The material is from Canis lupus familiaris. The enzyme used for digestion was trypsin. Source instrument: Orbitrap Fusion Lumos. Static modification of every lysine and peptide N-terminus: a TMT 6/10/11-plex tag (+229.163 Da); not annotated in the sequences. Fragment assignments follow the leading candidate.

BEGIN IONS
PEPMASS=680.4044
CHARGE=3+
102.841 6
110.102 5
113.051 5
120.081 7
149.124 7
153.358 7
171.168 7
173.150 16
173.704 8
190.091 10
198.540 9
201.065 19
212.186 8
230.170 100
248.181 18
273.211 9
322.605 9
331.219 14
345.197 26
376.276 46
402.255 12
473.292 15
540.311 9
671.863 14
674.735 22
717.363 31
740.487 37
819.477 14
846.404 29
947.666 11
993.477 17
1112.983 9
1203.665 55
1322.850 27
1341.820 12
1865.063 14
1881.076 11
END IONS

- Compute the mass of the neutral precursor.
  By the relation M = (m/z − 1.00728) × 3, M is 2038.191 Da.

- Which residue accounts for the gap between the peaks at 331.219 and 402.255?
  Between the peaks lies a gap of 71.036, matching alanine (A), for which the residue mass is 71.037.

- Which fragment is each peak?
  120.081 → immonium F
230.170 → tag ion
331.219 → b1
376.276 → y1
402.255 → b2
473.292 → b3
674.735 → precursor-NH3 3+
717.363 → b5
819.477 → y10 2+
846.404 → b6
947.666 → y4
993.477 → b7
1322.850 → y7

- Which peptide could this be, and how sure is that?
  TAAEN[Deamidated]EFVTLKK - 98%